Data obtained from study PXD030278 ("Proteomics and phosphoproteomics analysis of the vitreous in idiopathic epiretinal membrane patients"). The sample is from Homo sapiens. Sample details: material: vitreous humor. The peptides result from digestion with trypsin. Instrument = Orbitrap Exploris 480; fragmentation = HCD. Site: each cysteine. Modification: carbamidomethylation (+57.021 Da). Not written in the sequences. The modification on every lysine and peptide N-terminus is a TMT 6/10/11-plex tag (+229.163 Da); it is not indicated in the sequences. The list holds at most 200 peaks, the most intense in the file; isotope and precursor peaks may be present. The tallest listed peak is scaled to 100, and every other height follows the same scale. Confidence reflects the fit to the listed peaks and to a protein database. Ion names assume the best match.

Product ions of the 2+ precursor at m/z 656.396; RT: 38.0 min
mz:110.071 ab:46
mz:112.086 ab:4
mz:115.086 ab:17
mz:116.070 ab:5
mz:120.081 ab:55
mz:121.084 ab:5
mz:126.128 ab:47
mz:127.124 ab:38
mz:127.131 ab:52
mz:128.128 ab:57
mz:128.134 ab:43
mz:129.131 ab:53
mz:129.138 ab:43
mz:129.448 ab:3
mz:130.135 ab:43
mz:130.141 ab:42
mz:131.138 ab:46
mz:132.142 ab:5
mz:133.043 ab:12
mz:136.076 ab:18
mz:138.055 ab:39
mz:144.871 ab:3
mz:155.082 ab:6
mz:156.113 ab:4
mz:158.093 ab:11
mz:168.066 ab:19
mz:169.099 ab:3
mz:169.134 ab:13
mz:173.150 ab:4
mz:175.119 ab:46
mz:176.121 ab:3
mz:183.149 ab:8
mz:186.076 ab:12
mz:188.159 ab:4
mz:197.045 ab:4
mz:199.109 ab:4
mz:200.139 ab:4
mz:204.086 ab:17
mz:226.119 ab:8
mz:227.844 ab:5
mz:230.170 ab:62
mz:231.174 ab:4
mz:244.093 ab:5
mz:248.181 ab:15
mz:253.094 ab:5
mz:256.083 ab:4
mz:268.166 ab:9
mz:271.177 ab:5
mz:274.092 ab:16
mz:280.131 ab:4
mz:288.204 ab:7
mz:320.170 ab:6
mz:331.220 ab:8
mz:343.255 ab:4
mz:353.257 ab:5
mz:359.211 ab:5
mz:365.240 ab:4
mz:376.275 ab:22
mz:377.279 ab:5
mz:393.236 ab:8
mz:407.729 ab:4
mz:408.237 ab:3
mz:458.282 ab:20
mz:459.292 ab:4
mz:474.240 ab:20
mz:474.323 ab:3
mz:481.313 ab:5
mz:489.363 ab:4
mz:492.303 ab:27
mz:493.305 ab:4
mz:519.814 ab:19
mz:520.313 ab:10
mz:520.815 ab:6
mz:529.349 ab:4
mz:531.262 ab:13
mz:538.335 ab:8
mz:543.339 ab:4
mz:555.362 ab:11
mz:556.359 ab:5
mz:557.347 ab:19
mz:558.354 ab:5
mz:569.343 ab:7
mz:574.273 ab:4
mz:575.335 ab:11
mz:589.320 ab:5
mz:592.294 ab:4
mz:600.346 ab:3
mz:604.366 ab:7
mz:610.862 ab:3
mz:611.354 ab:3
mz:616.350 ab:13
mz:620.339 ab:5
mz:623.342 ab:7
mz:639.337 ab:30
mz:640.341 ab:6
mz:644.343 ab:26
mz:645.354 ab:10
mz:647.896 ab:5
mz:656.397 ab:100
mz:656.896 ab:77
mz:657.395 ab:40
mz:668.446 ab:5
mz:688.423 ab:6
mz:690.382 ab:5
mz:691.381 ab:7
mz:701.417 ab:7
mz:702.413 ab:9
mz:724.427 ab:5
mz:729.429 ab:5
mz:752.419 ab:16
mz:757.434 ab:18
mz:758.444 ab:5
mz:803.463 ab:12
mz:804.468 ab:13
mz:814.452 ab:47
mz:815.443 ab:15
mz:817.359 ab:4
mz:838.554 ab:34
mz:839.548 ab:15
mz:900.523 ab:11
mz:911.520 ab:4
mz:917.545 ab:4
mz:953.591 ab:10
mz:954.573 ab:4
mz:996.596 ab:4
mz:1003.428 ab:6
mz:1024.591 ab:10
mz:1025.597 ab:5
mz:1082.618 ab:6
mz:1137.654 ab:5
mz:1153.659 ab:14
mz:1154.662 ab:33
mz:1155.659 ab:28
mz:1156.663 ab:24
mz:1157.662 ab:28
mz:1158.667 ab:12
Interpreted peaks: [(175.119, "y(1) +R"), (288.204, "y(2) +I"), (555.362, "y(5) +GPI"), (668.446, "y(6) +L"), (838.554, "y(8) +GI"), (953.591, "y(9) +D"), (359.211, "b(1) +E"), (474.240, "b(2) +D"), (531.262, "b(3) +G"), (644.343, "b(4) +I"), (757.434, "b(5) +L"), (814.452, "b(6) +G"), (1024.591, "b(8) +PI"), (158.093, "y(1)-NH3"), (271.177, "y(2)-NH3"), (481.313, "y(4)-NH3"), (538.335, "y(5)-NH3"), (331.220, "a(1)"), (616.350, "a(4)"), (996.596, "a(8)"), (656.397, "parent 2+"), (268.166, "int(LGP)"), (112.086, "imm. R-NH3"), (230.170, "whole tag"), (126.128, "reporter"), (127.124, "reporter"), (127.131, "reporter"), (128.128, "reporter"), (128.134, "reporter"), (129.131, "reporter"), (129.138, "reporter"), (130.135, "reporter"), (130.141, "reporter"), (131.138, "reporter"), (132.142, "reporter 13C"), (176.121, "y(1) 13C"), (231.174, "whole tag 13C"), (656.896, "parent 2+ 13C"), (657.395, "parent 2+ 13C2"), (758.444, "b(5) 13C"), (1025.597, "b(8) 13C")]
Putative peptide: EDGILGPIIR
Certainty: confident, 99%
PTMs: only the fixed ones; Chemical formula: C56[13C]4H103N14[15N]O17; Theoretical neutral mass: 1310.7761 Da; Share of listed intensity explained: 53%; Cleavages seen: 8 of 9; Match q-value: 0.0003; Taxon: Homo sapiens